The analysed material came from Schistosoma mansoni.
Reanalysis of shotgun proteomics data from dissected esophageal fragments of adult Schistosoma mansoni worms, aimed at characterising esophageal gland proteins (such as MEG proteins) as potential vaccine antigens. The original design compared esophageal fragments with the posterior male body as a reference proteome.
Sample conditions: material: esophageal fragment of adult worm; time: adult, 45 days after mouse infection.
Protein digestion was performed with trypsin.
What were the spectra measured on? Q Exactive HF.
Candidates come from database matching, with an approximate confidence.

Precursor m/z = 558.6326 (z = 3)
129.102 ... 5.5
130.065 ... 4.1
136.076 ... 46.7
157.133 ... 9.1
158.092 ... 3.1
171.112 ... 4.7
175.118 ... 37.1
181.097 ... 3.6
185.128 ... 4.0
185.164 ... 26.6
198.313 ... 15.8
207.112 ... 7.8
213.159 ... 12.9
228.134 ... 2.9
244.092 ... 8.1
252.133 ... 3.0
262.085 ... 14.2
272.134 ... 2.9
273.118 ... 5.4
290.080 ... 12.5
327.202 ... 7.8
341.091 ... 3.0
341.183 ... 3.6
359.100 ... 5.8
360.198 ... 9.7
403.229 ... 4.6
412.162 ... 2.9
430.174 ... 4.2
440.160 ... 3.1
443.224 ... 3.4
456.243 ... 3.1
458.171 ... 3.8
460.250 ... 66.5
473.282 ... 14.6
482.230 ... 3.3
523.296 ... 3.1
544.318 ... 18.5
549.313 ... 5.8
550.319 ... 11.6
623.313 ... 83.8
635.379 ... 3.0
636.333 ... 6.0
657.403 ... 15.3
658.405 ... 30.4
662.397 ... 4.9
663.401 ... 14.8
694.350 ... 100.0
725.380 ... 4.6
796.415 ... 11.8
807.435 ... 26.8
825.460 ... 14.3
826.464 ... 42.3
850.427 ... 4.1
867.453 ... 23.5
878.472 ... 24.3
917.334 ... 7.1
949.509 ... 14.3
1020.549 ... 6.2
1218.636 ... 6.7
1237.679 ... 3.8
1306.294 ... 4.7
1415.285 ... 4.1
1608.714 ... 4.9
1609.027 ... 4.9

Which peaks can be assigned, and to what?
- Y immonium, 136.076
- internal AL-28, 157.133
- y1-17, 158.092
- internal GL, 171.112
- y1, 175.118
- internal AL, 185.128
- a2, 185.164
- b2, 213.159
- internal IN, 228.134
- internal NE, 244.092
- y2-18, 272.134
- y2-17, 273.118
- b3, 327.202
- internal PTAA, 341.183
- y3, 403.229
- y4-17, 443.224
- b4, 456.243
- y4, 460.250
- y5, 623.313
- b6-18, 636.333
- y6, 694.350
- b7, 725.380
- b8, 796.415
- y7, 807.435
- b9-17, 850.427
- b9, 867.453
- y8, 878.472
- y9, 949.509
- y10, 1020.549
- y12, 1218.636

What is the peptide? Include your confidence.
VINEPTAAALAYGLDR (prob. 0.99)

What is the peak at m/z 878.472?
That peak, m/z 878.472, is y8: the last 8 residues (ALAYGLDR), charge 1+.

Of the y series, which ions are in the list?
y1, y3, y4, y5, y6, y7, y8, y9, y10 and y12.